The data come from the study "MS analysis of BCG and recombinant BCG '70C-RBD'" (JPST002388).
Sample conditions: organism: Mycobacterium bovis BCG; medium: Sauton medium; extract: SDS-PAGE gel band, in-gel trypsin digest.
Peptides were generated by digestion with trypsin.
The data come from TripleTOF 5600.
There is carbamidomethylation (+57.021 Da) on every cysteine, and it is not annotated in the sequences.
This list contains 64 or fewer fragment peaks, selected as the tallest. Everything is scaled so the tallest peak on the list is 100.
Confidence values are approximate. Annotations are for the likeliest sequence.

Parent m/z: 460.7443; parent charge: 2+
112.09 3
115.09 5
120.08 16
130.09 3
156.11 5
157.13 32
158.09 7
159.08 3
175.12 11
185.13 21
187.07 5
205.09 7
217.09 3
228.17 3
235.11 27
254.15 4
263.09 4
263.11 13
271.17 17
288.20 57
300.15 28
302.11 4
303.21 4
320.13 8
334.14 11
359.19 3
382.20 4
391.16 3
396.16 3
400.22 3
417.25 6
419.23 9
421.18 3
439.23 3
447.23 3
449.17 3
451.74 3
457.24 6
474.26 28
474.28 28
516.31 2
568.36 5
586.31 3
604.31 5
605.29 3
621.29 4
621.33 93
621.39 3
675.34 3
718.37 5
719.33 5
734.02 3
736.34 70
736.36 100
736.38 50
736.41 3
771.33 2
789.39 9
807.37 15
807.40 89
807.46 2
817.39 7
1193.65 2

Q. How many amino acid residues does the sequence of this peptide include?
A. Residues: 8.

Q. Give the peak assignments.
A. immonium F 120.08 | a2 157.13 | y1-NH3 158.09 | y1 175.12 | b2 185.13 | internal AD 187.07 | y2-NH3 271.17 | y2 288.20 | b3 300.15 | internal DFG 320.13 | internal ADF 334.14 | internal ADFG 391.16 | y3-NH3 400.22 | y3 417.25 | b4 447.23 | parent-H2O^2+ 451.74 | y4-NH3 457.24 | y4 474.26 | y5-NH3 604.31 | y5 621.33 | y6-H2O 718.37 | y6-NH3 719.33 | y6 736.36 | y7-H2O 789.39 | y7 807.40

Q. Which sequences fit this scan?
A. {"LADFGELR": "99%"}